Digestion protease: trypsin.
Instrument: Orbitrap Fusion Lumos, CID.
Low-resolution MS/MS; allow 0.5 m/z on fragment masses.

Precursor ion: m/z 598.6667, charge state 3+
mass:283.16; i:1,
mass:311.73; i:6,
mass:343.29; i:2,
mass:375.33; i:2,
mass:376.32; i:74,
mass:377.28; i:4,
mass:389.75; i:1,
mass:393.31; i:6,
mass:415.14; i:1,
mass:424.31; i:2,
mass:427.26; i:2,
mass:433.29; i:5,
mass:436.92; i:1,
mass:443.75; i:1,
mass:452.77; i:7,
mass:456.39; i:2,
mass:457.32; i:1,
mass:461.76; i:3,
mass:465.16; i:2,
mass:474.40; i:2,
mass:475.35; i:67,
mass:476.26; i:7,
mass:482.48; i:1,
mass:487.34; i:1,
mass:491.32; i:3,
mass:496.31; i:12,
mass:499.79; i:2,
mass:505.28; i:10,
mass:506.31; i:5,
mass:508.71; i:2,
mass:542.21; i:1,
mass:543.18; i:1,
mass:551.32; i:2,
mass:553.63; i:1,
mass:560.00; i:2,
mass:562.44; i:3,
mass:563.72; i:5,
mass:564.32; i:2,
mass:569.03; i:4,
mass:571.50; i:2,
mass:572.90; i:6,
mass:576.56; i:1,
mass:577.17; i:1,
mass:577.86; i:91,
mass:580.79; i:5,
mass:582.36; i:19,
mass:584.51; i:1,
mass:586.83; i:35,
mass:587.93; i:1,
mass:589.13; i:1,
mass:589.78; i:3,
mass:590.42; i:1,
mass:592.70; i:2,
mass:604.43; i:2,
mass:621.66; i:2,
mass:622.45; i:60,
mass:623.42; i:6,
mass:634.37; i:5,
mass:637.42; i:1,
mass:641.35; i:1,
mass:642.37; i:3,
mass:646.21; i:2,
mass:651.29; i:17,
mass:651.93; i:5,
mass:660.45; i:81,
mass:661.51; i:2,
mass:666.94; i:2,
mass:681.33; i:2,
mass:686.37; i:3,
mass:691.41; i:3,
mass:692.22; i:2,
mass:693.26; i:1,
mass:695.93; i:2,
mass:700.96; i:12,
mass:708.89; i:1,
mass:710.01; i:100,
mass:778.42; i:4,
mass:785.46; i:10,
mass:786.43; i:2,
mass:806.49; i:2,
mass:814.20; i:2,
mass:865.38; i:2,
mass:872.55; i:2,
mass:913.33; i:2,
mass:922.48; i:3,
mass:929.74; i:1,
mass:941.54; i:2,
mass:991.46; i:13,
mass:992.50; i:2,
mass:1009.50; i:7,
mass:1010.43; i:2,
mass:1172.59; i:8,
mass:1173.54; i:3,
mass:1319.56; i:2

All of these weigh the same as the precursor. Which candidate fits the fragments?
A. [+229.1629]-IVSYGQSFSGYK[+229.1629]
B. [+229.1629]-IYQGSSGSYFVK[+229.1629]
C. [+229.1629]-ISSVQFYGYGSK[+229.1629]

Option B.

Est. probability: 0.99
Ions assigned: 376.32: y1 +K[+229.1629], 475.35: y2 +V, 622.45: y3 +F, 311.73: y3^2, 785.46: y4 +Y, 393.31: y4^2, 508.71: y7^2 +SGS, 580.79: y9^2 +GS, 343.29: b1 +[+229.1629]-I, 634.37: b3 +YQ, 691.41: b4 +G, 778.42: b5 +S, 865.38: b6 +S, 433.29: b6^2, 922.48: b7 +G, 461.76: b7^2, 1009.50: b8 +S, 505.28: b8^2, 1172.59: b9 +Y, 586.83: b9^2, 660.45: b10^2 +F, 710.01: b11^2 +V, 424.31: b6-18^2, 452.77: b7-18^2, 991.46: b8-18, 496.31: b8-18^2, 577.86: b9-18^2, 651.29: b10-18^2, 700.96: b11-18^2, 377.28: y1 13C, 476.26: y2 13C, 623.42: y3 13C, 786.43: y4 13C, 1010.43: b8 13C, 1173.54: b9 13C